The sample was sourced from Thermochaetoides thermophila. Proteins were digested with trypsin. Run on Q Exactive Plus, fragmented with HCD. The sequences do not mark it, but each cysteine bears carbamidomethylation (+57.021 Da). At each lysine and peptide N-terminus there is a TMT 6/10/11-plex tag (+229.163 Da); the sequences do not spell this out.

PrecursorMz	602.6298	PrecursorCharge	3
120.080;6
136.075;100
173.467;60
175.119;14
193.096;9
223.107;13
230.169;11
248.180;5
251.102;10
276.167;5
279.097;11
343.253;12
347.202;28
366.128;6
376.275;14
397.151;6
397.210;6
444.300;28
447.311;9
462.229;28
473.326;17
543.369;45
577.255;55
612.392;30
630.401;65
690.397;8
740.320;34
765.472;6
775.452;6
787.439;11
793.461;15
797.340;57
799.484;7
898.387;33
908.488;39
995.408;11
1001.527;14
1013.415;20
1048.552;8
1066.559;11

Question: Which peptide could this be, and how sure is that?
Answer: ITVSYDTGYDDATR (prob. 0.99)

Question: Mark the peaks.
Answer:
136.075  imm(Y)
175.119  y1
223.107  y4-NH3^2+
230.169  whole tag
251.102  internal SY
276.167  y2
279.097  internal YD
343.253  b1
347.202  y3
366.128  internal SYD
444.300  b2
462.229  y4
543.369  b3
577.255  y5
612.392  b4-H2O
630.401  b4
740.320  y6
765.472  a5
775.452  b5-H2O
793.461  b5
797.340  y7
898.387  y8
908.488  b6
995.408  y9-H2O
1013.415  y9
1048.552  b8-H2O
1066.559  b8